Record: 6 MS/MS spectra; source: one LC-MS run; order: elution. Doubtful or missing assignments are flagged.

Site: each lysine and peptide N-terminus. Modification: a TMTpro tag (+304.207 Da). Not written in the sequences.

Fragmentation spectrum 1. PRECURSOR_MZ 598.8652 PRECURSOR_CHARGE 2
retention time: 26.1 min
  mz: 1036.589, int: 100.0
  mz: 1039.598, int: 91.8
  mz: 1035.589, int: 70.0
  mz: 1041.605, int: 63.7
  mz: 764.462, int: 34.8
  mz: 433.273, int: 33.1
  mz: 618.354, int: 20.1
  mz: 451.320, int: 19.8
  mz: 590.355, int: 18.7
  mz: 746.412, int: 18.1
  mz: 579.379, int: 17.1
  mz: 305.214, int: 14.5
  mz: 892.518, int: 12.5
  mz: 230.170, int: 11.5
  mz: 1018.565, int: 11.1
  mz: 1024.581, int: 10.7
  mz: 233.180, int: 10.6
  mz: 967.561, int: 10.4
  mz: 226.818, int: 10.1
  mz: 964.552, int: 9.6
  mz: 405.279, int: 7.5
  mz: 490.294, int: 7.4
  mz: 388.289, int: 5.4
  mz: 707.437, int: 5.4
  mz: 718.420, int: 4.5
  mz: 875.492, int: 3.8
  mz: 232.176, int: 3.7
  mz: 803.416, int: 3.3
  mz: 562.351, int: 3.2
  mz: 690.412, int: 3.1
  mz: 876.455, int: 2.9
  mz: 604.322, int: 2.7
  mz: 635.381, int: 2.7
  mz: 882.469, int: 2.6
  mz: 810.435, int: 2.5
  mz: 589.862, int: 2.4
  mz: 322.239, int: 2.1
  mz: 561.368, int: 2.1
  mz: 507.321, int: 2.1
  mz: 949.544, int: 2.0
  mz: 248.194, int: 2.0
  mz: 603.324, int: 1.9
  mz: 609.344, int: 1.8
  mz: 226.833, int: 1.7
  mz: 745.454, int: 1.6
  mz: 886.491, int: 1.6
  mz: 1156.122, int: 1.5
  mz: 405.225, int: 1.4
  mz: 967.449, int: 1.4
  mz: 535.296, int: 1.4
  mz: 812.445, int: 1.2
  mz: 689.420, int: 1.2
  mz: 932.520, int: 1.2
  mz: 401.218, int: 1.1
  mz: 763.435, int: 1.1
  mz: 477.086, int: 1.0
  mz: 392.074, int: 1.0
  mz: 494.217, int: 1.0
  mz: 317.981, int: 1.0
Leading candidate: GAGGAGAK
Reliability: doubtful
Observed mass: 1195.716 Da
Matched peaks: y1 = 451.32 | y3 = 579.38 | y5 = 707.44 | y6 = 764.46 | b2 = 433.27 | b3 = 490.29 | b5 = 618.35 | b7 = 746.41 | y3-H2O = 561.37 | y3-NH3 = 562.35 | y5-NH3 = 690.41 | a2 = 405.28 | a7 = 718.42 | parent-H2O 2+ = 589.86 | parent-NH3 2+ = 590.36 | intact tag = 305.21

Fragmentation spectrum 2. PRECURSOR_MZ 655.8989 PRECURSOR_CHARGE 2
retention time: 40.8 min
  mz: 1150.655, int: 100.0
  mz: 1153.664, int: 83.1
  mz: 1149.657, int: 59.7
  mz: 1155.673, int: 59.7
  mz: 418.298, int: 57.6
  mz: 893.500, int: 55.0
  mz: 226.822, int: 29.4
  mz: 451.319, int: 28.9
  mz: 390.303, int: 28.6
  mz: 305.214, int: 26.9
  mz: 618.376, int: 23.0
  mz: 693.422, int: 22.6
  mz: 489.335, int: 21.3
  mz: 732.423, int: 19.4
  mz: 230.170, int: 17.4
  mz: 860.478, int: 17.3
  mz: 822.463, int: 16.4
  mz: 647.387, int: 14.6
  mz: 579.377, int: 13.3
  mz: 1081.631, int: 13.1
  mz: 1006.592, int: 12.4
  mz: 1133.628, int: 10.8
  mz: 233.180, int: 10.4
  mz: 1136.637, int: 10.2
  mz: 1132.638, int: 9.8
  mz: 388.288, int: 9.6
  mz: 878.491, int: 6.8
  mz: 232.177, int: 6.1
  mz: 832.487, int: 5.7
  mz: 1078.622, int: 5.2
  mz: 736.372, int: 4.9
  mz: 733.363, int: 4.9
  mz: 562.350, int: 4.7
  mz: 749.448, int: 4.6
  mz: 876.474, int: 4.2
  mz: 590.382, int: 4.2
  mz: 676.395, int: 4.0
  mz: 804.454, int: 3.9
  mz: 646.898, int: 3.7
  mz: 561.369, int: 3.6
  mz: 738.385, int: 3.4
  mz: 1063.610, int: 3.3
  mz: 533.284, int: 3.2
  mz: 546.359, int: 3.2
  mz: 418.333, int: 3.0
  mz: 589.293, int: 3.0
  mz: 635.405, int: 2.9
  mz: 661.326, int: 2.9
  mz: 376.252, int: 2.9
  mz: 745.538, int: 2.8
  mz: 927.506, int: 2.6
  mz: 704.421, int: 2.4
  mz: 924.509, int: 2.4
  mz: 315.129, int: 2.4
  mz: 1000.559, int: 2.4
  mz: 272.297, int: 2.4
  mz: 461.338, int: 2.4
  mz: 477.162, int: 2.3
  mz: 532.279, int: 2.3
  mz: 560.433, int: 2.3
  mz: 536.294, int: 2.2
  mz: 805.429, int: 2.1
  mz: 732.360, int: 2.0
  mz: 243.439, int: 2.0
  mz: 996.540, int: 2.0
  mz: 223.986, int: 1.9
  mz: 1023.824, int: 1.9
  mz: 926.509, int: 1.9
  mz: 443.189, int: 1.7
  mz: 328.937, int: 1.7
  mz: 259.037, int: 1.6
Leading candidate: LAENAGK
Reliability: leaning
Observed mass: 1309.783 Da
Matched peaks: y1 = 451.32 | y3 = 579.38 | y4 = 693.42 | y5 = 822.46 | y6 = 893.50 | b1 = 418.30 | b2 = 489.34 | b3 = 618.38 | b4 = 732.42 | b6 = 860.48 | y3-H2O = 561.37 | y3-NH3 = 562.35 | y4-NH3 = 676.40 | y5-H2O = 804.45 | y5-NH3 = 805.43 | y6-NH3 = 876.47 | a1 = 390.30 | a2 = 461.34 | a3 = 590.38 | a4 = 704.42 | a6 = 832.49 | parent-H2O 2+ = 646.90 | parent-NH3 2+ = 647.39 | int. AEN = 315.13 | intact tag = 305.21

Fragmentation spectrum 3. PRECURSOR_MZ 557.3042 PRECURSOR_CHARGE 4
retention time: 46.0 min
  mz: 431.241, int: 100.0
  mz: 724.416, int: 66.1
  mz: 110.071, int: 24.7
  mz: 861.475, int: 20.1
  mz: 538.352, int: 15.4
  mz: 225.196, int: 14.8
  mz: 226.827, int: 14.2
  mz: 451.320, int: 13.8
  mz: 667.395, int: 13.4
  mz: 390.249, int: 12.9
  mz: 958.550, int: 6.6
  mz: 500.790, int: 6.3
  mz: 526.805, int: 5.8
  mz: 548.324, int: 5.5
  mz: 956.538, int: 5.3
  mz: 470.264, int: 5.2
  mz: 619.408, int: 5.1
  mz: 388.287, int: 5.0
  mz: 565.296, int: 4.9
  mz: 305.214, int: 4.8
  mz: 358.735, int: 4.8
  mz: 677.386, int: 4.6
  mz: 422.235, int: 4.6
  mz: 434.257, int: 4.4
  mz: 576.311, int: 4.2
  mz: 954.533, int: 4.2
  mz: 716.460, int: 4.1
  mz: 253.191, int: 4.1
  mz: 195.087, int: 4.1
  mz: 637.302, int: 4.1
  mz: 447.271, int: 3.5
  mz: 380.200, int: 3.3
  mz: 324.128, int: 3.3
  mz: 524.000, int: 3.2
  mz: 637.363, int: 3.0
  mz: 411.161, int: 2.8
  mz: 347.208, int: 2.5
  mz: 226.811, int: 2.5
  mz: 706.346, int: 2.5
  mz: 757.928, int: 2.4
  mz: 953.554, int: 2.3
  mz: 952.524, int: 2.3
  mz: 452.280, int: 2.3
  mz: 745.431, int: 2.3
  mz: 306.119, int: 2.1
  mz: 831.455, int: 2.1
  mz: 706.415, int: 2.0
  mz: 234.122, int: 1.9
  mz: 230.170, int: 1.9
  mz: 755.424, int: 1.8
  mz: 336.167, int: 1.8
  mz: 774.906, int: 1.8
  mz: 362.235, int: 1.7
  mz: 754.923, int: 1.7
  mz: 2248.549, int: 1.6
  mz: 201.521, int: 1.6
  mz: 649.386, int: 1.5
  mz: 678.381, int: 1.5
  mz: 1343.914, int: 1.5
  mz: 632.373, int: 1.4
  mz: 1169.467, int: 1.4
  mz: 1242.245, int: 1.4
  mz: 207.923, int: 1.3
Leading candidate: EMIEGGKVHYNGQR
Reliability: tentative
Observed mass: 2225.188 Da
Matched peaks: y5 = 637.30 | y11 2+ = 774.91 | y12 2+ = 831.46 | b1 = 434.26 | b2 = 565.30 | b3 = 678.38 | b7 2+ = 677.39 | H immonium = 110.07 | intact tag = 305.21

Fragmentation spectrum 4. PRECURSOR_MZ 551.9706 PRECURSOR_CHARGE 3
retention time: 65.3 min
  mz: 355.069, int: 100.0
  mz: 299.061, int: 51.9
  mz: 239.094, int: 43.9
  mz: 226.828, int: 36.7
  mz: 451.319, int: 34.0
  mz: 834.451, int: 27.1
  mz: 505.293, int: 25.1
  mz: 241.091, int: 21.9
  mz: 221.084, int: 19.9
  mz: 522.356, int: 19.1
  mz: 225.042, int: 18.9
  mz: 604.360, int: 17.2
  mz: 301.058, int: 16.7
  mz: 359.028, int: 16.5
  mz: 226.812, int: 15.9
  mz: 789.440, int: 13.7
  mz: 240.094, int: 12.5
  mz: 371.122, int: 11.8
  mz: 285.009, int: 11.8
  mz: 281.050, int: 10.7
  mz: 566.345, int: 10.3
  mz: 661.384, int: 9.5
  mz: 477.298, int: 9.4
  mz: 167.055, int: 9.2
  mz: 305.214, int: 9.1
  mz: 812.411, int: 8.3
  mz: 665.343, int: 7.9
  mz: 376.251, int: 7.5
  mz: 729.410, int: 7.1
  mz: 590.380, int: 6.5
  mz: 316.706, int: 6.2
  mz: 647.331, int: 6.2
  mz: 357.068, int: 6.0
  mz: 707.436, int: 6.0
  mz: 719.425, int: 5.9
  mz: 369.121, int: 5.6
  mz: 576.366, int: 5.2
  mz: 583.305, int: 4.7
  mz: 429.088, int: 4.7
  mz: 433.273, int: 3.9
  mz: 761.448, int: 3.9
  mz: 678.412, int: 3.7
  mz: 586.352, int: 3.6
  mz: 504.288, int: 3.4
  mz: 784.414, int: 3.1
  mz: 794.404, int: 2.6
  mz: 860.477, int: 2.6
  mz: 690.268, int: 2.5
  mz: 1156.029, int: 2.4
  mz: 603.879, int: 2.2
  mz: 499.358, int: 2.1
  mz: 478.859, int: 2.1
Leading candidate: ADSSFLYDK
Reliability: fairly confident
Theoretical neutral mass: 1652.8907 Da | Precursor error: -0.4 ppm | Observed mass: 1652.890 Da
Matched peaks: y1 = 451.32 | y2 = 566.35 | y3 = 729.41 | b1 = 376.25 | b4 = 665.34 | b5 = 812.41 | b4-H2O = 647.33 | b5-H2O = 794.40 | a5 = 784.41 | intact tag = 305.21

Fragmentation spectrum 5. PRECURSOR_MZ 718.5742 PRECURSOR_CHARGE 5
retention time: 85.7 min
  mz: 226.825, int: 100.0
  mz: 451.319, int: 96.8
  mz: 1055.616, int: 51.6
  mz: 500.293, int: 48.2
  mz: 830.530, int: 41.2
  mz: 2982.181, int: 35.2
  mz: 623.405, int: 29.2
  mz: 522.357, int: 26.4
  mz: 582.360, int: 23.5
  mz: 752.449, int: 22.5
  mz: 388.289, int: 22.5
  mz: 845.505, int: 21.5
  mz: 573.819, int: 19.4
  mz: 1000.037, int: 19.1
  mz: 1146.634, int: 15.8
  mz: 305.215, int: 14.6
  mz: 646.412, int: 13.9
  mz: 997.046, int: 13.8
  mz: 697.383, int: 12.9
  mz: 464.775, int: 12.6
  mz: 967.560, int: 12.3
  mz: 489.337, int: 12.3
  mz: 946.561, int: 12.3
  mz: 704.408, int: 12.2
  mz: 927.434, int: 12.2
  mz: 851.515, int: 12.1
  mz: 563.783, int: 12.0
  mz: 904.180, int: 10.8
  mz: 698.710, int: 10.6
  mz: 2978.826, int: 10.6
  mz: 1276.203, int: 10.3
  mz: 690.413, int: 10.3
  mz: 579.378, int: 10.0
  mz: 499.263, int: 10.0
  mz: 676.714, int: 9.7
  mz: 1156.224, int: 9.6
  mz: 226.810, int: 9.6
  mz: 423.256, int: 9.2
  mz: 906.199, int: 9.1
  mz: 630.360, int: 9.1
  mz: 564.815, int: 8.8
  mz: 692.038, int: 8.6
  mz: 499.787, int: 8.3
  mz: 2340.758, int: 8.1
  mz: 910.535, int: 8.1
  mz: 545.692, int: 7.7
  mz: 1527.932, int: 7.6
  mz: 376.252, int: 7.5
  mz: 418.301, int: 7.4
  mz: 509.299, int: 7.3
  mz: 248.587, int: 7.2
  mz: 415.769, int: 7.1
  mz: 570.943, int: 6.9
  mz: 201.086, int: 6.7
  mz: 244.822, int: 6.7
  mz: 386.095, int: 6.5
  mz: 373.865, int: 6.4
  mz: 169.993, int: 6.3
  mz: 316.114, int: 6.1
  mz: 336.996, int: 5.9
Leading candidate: ALLDILADEKENGPEDTTQDDDMK
Reliability: fairly confident
Theoretical neutral mass: 3587.8334 Da | Precursor error: +0.3 ppm | Observed mass: 3587.835 Da
Matched peaks: y1 = 451.32 | y2 = 582.36 | y3 = 697.38 | y5 = 927.43 | b1 = 376.25 | b2 = 489.34 | b5 = 830.53 | b11 2+ = 910.54 | b12 2+ = 967.56 | int. ADE = 316.11 | intact tag = 305.22

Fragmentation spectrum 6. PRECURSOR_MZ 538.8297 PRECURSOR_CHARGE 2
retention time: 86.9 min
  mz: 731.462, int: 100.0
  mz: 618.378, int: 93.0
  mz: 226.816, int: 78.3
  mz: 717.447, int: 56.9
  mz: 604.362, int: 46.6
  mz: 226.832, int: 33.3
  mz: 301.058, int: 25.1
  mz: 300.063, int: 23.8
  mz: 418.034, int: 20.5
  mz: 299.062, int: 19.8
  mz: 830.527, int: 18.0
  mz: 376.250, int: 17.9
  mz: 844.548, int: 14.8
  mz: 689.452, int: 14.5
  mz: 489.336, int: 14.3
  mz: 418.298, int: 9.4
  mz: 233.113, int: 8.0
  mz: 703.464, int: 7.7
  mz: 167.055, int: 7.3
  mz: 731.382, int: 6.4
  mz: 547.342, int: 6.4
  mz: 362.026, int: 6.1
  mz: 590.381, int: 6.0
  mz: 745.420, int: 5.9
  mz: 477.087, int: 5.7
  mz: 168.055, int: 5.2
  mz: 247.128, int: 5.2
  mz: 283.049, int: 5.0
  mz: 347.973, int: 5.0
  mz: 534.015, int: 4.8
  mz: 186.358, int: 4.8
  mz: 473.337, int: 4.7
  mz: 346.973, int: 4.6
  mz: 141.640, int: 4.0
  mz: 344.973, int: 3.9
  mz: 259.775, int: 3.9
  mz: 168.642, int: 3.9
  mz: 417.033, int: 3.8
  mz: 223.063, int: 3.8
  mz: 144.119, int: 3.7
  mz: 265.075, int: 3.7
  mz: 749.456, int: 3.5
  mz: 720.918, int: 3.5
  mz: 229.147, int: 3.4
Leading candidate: AIELIVD
Reliability: doubtful
Also possible: ALELLVD - doubtful
Mass alone cannot separate the I and L versions.
Observed mass: 1075.645 Da
Matched peaks, assuming the first: y2 = 233.11 | b1 = 376.25 | b2 = 489.34 | b3 = 618.38 | b4 = 731.46 | b5 = 844.55 | a3 = 590.38 | a4 = 703.46

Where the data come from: Proteins were proteolysed with trypsin. Acquisition was done on Orbitrap Fusion Lumos.